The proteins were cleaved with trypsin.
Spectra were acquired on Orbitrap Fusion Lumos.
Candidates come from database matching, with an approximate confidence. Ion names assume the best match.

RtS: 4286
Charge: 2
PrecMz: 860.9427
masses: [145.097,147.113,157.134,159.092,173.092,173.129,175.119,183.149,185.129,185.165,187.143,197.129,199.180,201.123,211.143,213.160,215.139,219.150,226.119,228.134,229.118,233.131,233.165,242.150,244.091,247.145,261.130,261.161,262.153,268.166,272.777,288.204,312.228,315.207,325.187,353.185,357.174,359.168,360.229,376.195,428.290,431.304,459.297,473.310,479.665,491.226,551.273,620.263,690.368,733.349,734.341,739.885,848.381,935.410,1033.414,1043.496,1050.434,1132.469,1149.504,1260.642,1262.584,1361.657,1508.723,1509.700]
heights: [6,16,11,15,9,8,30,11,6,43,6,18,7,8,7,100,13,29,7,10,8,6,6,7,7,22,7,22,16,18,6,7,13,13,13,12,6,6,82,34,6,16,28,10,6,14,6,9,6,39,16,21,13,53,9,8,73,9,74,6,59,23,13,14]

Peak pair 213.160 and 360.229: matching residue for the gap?
Subtraction gives 147.069, which matches the residue mass of phenylalanine (F) (147.068).

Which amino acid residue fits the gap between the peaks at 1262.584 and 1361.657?
The observed gap, 99.073, agrees with the residue mass of valine (V), 99.068.

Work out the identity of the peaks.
{"175.119": "y1 +R", "262.153": "y2 +S", "376.195": "y3 +N", "491.226": "y4 +D", "620.263": "y5 +E", "935.410": "y8 +TDV", "1050.434": "y9 +D", "1149.504": "y10 +V", "1262.584": "y11 +L", "1361.657": "y12 +V", "1508.723": "y13 +F", "213.160": "b2 +VL", "360.229": "b3 +F", "459.297": "b4 +V", "359.168": "y3-NH3", "1033.414": "y9-NH3", "1132.469": "y10-NH3", "185.165": "a2", "431.304": "a4", "201.123": "int(VE-CO)", "219.150": "int(FV-CO)", "229.118": "int(VE)", "233.165": "int(LF-CO)", "247.145": "int(FV)", "261.161": "int(LF)", "312.228": "int(VLV)", "473.310": "int(LFVL)"}

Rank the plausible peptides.
VLFVLVDTDVEDNSR
Confidence in the match: high

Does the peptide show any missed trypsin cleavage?
No site was missed.

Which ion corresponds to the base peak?
For m/z 213.160, the assignment is b2: the first 2 residues (VL), charge 1+.